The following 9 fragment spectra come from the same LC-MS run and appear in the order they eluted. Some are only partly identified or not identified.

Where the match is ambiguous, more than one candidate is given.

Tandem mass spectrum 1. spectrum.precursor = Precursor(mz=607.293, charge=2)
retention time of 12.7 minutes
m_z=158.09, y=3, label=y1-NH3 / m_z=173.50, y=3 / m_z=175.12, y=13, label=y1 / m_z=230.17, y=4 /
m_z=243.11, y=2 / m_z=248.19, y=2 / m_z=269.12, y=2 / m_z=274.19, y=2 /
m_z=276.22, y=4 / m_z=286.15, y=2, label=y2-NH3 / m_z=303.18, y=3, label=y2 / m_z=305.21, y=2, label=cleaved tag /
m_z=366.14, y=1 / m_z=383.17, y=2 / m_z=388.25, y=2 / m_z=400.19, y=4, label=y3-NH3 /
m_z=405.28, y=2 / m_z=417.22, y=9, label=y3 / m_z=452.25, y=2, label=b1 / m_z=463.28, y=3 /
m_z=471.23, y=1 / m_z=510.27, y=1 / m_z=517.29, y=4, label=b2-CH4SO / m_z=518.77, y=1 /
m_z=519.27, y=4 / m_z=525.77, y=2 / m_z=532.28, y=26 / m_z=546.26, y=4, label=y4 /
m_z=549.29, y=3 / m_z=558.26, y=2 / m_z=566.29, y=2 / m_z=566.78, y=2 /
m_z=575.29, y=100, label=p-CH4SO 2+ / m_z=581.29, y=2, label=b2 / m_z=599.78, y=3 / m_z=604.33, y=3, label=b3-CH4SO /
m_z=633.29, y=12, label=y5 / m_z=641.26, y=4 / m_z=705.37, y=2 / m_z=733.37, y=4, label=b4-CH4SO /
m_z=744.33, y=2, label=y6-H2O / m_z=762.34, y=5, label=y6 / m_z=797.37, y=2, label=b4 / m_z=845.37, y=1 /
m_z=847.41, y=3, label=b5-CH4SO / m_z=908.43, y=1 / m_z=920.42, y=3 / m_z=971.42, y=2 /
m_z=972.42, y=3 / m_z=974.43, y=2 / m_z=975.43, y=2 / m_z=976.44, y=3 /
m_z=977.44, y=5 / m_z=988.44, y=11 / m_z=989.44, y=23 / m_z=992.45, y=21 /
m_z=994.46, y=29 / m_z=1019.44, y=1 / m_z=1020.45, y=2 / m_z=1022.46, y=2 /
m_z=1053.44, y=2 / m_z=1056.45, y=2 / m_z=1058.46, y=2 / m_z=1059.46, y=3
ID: (tmtpro)-M(ox)ESENQR (prob. 0.99)
Molecular formula: C41[13C]7H81N13[15N]2O19S
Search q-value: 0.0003
Order taken from the database: none

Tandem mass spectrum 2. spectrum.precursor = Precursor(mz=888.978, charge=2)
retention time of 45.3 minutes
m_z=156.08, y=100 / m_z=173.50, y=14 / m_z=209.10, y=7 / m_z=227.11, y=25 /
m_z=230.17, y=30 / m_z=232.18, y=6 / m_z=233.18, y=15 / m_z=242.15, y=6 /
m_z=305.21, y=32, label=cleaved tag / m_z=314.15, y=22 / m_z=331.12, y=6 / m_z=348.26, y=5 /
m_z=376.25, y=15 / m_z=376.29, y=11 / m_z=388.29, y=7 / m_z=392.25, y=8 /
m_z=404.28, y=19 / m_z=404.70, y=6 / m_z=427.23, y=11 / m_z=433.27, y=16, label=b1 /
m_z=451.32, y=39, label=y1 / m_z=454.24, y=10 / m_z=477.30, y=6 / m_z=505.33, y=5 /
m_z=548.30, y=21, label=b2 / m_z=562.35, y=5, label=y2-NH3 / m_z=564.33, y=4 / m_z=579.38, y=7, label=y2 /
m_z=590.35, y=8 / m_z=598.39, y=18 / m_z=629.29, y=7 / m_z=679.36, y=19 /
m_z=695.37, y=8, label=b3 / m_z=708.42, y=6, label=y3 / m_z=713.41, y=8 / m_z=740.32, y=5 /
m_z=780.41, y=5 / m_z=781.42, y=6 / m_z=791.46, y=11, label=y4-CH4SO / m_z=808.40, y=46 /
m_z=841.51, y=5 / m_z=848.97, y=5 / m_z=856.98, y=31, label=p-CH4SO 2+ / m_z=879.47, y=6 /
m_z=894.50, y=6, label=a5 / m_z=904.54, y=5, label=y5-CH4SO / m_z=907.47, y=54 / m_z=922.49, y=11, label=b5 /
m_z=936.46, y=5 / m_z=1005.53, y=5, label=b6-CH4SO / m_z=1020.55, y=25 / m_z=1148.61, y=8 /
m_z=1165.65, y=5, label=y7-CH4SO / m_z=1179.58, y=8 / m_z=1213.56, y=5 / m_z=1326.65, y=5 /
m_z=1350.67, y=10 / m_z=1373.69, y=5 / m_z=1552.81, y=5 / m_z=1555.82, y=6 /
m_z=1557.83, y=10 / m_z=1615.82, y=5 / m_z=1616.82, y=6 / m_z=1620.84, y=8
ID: (tmtpro)-QDFNLM(ox)EQK(tmtpro) (prob. 0.85)
Molecular formula: C65[13C]14H127N15[15N]4O24S
Order taken from the database: N4-L5

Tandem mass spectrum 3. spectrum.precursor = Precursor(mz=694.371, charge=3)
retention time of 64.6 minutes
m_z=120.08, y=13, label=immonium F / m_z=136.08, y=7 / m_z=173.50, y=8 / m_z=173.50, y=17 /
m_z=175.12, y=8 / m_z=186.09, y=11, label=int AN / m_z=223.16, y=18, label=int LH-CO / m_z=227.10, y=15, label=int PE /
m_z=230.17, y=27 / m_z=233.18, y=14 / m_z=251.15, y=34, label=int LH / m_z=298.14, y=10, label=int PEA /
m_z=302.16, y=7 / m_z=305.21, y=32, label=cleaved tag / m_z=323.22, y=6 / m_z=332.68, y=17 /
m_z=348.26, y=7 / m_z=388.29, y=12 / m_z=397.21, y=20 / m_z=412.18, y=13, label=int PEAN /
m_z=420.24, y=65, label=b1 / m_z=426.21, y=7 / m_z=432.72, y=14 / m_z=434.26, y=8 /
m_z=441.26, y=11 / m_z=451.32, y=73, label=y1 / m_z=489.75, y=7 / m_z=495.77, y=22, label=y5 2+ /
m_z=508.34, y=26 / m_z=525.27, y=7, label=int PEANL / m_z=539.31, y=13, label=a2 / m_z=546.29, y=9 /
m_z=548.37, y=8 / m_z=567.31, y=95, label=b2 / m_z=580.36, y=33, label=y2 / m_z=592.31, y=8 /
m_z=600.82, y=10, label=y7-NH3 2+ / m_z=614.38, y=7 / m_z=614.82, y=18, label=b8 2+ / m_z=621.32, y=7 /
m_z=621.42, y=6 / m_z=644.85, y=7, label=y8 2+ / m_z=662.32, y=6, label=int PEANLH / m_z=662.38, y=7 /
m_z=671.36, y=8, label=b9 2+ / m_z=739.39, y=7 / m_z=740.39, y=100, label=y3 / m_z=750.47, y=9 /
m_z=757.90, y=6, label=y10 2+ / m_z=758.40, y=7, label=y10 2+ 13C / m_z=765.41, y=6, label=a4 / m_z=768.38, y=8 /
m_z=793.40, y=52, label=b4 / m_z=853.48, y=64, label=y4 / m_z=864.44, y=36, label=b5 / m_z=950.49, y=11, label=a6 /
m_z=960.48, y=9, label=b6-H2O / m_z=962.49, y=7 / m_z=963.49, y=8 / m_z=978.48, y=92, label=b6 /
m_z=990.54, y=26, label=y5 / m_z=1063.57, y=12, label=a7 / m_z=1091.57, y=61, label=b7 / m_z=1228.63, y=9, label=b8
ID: (tmtpro)-DFPEANLHLC(cam)EK(tmtpro) (prob. 0.99)
Molecular formula: C80[13C]14H147N19[15N]4O27S
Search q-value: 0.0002
Source protein: Lipid droplet-associated hydrolase (Ldah, Q5HZX7)
Protein's organism: Rattus norvegicus
Order taken from the database: P3-E4

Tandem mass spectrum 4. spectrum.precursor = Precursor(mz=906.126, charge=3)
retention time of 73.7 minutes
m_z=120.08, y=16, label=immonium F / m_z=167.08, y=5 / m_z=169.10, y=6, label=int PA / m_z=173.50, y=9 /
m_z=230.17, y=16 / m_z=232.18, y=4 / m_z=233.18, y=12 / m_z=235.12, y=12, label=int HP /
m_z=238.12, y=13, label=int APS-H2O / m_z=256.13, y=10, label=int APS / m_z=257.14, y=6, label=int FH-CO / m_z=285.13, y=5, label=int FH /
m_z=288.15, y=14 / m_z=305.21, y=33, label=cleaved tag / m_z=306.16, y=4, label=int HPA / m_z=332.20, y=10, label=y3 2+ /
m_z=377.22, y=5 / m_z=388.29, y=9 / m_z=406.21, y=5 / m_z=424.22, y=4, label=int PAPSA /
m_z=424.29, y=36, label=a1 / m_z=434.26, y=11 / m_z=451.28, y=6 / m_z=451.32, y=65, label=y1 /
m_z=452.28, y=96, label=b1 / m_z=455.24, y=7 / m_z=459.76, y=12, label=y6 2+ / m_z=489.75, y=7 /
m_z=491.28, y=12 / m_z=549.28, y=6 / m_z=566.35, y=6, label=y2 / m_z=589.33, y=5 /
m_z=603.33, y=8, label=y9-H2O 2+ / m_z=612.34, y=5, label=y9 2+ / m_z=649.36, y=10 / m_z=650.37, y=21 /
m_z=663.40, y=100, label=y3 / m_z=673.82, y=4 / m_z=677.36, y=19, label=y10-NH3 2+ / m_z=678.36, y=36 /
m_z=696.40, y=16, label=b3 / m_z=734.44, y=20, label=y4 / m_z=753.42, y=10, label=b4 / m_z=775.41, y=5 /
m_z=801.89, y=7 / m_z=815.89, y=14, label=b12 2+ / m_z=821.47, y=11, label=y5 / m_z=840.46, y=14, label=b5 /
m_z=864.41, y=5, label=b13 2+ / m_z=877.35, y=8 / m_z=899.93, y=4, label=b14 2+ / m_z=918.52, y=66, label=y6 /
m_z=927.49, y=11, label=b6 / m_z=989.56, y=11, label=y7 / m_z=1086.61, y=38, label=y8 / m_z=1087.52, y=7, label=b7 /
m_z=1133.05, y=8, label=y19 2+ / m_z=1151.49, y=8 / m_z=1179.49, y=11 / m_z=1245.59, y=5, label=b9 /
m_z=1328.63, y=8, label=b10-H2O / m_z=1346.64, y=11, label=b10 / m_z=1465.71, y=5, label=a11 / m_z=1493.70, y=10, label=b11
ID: (tmtpro)-FPFGSSC(cam)TGTFHPAPSAPDK(tmtpro) (prob. 0.99)
Molecular formula: C111[13C]14H184N26[15N]4O35S
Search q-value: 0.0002
Source protein: Protein bassoon (Bsn, O88778)
Protein's organism: Rattus norvegicus
Order taken from the database: P2-F3, T8-G9

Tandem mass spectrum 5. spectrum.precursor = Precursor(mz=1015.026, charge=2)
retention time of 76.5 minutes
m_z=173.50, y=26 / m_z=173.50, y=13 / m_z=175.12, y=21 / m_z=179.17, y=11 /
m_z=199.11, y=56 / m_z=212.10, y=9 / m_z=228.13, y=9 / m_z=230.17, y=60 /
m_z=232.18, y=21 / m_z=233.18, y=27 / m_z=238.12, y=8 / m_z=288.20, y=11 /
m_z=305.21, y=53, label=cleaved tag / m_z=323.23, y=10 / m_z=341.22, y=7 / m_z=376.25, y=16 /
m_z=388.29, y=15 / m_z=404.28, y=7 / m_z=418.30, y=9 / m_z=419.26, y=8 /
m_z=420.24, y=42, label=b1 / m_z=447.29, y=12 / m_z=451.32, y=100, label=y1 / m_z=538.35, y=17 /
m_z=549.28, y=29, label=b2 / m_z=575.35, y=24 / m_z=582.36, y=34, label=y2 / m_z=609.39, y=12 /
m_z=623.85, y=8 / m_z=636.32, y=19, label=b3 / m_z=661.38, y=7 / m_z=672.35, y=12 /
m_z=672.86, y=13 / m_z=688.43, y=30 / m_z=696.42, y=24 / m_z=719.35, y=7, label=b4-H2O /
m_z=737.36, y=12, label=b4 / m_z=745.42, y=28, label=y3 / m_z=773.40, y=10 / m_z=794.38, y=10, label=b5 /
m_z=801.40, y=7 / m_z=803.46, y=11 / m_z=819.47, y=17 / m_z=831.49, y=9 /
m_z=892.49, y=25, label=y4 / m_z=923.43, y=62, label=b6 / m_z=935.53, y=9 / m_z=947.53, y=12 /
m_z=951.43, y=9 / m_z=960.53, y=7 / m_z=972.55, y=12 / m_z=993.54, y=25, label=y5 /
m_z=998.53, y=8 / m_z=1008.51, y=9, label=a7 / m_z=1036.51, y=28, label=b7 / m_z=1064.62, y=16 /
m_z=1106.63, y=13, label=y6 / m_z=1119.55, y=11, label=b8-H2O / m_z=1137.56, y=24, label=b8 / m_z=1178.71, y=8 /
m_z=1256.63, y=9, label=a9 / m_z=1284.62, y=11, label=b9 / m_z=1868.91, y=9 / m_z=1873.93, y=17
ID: (tmtpro)-DESTGEITFYMK(tmtpro) (prob. 0.99)
Molecular formula: C78[13C]14H143N15[15N]4O29S
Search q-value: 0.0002
Order taken from the database: none

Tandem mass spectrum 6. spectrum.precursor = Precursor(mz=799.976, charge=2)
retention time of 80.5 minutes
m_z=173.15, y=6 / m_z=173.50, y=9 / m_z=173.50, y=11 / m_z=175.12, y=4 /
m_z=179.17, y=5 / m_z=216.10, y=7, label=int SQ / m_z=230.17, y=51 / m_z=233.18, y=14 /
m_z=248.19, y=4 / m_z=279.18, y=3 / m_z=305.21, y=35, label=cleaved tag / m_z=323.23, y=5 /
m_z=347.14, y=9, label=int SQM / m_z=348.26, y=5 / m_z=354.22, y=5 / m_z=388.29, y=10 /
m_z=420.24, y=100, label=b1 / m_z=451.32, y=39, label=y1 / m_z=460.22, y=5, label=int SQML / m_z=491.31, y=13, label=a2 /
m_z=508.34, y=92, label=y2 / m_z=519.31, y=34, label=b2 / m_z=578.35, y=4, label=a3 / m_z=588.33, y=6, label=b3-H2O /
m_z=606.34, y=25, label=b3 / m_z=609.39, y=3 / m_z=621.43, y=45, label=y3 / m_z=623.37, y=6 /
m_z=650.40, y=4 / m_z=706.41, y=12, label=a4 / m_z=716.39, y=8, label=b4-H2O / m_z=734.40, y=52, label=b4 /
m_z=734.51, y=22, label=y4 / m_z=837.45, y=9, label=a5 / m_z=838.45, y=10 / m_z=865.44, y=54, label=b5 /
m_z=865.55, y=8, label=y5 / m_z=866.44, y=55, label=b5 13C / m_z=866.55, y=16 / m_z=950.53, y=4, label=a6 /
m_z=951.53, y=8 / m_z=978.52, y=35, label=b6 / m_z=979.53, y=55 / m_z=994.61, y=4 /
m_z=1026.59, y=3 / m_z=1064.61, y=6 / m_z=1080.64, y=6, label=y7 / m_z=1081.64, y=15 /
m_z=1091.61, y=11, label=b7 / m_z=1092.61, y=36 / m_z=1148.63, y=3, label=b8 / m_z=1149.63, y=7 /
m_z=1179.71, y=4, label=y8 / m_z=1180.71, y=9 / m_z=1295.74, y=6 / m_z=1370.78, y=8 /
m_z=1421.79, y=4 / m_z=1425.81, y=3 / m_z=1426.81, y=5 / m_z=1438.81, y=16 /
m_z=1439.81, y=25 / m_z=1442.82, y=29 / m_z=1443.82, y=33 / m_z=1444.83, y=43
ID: (tmtpro)-DVSQMLLGK(tmtpro) (prob. 0.99)
Molecular formula: C58[13C]14H125N13[15N]4O20S
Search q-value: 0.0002
Order taken from the database: none

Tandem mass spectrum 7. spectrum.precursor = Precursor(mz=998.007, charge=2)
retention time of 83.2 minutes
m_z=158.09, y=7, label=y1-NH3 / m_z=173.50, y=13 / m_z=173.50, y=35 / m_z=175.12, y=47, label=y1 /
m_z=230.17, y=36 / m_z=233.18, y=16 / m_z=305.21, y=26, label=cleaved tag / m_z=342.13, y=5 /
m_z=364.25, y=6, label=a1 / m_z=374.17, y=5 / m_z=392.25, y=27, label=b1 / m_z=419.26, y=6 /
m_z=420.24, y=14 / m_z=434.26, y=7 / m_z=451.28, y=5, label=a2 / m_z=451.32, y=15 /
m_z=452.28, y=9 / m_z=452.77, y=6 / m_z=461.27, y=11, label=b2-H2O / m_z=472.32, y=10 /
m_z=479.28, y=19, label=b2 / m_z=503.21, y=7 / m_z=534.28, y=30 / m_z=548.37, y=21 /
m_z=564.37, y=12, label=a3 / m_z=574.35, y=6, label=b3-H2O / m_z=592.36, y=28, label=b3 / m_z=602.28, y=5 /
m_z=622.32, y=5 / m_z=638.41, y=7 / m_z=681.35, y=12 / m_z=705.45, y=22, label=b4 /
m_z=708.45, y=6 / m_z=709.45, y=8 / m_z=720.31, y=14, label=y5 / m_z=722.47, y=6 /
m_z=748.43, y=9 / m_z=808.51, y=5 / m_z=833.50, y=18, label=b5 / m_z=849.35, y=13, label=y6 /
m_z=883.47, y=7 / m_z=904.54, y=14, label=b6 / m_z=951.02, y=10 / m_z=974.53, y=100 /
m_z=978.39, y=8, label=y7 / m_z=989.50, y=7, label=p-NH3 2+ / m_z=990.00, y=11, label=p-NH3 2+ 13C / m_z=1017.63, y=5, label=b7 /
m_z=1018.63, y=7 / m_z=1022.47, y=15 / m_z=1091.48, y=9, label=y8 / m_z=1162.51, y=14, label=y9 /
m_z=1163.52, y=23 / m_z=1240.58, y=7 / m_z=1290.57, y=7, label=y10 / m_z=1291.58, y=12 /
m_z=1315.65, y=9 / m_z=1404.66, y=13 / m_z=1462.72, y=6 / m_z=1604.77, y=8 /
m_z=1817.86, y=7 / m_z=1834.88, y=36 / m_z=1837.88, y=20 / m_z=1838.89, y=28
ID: (tmtpro)-SSLLQAIEEC(cam)QQER (prob. 0.99)
Molecular formula: C76[13C]7H140N22[15N]2O30S
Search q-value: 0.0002
Source protein: Tripartite motif-containing protein 46 (Trim46, A0A0G2JXN2)
Protein's organism: Rattus norvegicus
Order taken from the database: C10-E13
Probably mixed in: (tmtpro)-NDFPEDPEFEVVVR, charge 2, m/z 998.50; its peaks: y4 472.32, b2 534.28, b3 681.35, y6 748.43, y8 974.53, b6 1022.47, y11 1315.65, y12 1462.72

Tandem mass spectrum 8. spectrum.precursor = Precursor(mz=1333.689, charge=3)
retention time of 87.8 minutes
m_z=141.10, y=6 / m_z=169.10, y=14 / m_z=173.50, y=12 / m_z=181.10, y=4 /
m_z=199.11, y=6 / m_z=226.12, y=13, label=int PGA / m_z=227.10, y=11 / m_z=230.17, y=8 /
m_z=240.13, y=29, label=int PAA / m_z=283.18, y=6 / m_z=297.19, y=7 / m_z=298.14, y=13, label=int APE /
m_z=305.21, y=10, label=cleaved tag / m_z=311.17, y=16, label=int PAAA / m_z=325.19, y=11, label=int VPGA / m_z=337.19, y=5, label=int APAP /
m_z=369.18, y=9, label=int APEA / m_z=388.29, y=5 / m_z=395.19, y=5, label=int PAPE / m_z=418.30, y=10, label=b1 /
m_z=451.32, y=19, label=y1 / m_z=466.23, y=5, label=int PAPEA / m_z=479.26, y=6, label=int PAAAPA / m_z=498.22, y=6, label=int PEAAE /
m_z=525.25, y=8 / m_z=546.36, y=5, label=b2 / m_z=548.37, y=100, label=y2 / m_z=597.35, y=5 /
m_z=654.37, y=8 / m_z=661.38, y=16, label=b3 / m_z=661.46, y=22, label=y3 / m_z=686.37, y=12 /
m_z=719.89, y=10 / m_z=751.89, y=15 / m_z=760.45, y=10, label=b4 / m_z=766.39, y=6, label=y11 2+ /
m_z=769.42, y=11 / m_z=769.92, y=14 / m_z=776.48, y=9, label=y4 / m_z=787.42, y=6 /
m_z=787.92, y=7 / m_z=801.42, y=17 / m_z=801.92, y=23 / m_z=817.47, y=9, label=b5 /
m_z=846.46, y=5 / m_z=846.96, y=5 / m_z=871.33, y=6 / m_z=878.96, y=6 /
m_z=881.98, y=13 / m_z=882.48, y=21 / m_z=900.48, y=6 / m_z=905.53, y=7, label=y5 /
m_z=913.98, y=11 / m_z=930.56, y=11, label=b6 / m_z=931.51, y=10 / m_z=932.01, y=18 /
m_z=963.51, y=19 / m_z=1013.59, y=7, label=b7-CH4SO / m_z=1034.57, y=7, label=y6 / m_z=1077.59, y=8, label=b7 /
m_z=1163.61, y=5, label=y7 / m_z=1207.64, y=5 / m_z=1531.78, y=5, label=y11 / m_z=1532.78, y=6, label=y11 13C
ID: (tmtpro)-IQDVGLM(ox)PM(ox)GGMVPGAVPAAAPAPEAAEEEDLPK(tmtpro) (prob. 0.45); (tmtpro)-IQDVGLM(ox)PMGGM(ox)VPGAVPAAAPAPEAAEEEDLPK(tmtpro) (prob. 0.40)
These differ only in where the modification sits.
Source protein: Large ribosomal subunit protein bL12m (Mrpl12, D3ZXF9)
Protein's organism: Rattus norvegicus

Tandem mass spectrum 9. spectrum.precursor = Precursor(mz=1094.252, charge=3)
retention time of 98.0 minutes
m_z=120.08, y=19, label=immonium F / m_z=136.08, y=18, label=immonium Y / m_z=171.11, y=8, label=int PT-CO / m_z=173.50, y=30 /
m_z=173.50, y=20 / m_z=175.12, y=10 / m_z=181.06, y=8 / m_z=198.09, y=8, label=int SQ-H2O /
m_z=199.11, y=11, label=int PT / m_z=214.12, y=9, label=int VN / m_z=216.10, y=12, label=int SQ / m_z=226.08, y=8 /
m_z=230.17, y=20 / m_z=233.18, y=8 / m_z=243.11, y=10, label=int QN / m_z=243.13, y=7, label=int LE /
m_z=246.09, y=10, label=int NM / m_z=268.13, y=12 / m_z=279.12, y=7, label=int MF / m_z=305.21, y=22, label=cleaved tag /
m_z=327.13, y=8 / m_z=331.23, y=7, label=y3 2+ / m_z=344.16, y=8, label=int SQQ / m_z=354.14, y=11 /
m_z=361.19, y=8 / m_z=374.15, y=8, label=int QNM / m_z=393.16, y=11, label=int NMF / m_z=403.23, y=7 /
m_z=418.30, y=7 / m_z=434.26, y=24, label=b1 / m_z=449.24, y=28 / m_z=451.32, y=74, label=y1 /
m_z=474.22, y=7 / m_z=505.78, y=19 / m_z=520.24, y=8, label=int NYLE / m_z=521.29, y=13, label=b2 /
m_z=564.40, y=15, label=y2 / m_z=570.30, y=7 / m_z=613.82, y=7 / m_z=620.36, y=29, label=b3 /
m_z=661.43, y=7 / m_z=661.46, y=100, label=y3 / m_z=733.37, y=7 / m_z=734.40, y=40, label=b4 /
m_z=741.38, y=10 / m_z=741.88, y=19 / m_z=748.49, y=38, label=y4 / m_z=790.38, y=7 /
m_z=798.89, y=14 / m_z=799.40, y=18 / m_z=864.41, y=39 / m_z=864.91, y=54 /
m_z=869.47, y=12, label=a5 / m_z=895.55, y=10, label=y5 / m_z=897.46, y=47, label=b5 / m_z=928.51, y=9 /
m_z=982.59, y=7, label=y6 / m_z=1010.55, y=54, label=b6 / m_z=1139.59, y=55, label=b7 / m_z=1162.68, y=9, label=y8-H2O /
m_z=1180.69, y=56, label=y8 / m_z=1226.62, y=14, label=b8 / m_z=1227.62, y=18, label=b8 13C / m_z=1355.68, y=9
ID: (tmtpro)-ESVNYLESQQNMFLIPTSFSPLK(tmtpro) (prob. 0.99)
Molecular formula: C137[13C]14H236N30[15N]4O44S
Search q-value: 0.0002
Order taken from the database: Q9-I15, P16-T17

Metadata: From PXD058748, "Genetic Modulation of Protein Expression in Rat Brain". Organism: Rattus norvegicus. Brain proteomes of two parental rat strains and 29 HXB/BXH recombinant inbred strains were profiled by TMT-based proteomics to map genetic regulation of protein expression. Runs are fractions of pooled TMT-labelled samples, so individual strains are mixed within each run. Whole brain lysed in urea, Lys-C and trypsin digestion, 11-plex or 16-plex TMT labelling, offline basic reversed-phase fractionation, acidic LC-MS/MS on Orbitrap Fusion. Recorded for this sample: material: whole brain. Proteins were proteolysed with trypsin. Tandem mass spectra were obtained on Orbitrap Fusion by means of HCD fragmentation.